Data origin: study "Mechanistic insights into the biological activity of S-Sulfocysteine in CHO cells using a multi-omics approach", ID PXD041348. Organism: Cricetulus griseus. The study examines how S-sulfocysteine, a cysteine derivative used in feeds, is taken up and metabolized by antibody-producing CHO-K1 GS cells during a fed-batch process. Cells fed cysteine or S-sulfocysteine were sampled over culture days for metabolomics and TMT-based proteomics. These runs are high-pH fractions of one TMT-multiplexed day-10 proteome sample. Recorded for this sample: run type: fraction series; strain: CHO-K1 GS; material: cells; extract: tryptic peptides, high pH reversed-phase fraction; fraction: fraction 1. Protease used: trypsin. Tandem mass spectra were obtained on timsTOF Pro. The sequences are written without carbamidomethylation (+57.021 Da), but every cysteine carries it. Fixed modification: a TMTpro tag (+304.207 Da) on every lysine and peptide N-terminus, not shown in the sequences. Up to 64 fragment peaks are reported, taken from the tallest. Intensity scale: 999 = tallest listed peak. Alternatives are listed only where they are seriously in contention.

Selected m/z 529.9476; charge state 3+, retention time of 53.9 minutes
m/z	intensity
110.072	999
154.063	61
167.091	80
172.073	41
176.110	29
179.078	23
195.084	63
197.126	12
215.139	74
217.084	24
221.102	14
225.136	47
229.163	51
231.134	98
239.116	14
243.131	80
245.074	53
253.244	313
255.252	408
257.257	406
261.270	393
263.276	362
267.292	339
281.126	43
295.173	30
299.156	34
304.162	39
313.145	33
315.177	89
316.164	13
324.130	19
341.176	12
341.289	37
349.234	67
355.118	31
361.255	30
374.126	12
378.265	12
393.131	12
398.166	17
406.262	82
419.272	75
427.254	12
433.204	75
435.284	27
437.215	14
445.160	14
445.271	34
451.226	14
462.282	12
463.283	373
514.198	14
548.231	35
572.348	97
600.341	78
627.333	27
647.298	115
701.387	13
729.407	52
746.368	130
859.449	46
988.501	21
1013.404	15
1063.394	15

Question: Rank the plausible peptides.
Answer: TGHEIVVDEER
Match confidence: very strong

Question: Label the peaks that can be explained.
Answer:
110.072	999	Imm-H
154.063	61	unknown
167.091	80	unknown
172.073	41	unknown
176.110	29	unknown
179.078	23	unknown
195.084	63	unknown
197.126	12	unknown
215.139	74	unknown
217.084	24	unknown
221.102	14	unknown
225.136	47	unknown
229.163	51	unknown
231.134	98	unknown
239.116	14	unknown
243.131	80	unknown
245.074	53	unknown
253.244	313	unknown
255.252	408	unknown
257.257	406	unknown
261.270	393	unknown
263.276	362	unknown
267.292	339	unknown
281.126	43	unknown
295.173	30	unknown
299.156	34	unknown
304.162	39	y2
313.145	33	unknown
315.177	89	unknown
316.164	13	unknown
324.130	19	int. GHE
341.176	12	unknown
341.289	37	unknown
349.234	67	unknown
355.118	31	unknown
361.255	30	unknown
374.126	12	unknown
378.265	12	a1
393.131	12	unknown
398.166	17	unknown
406.262	82	b1
419.272	75	unknown
427.254	12	int. IVVD
433.204	75	y3
435.284	27	a2
437.215	14	int. GHEI
445.160	14	unknown
445.271	34	b2-H2O
451.226	14	unknown
462.282	12	unknown
463.283	373	b2
514.198	14	unknown
548.231	35	y4
572.348	97	a3
600.341	78	b3
627.333	27	unknown
647.298	115	y5
701.387	13	unknown
729.407	52	unknown
746.368	130	y6
859.449	46	y7
988.501	21	y8
1013.404	15	unknown
1063.394	15	unknown

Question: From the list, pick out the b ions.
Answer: b1, b2 and b3.

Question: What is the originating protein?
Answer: Large ribosomal subunit protein uL1m (LOC100760353, A0A9J7EZS7), residues 248 to 258 (shared; other genes: 2).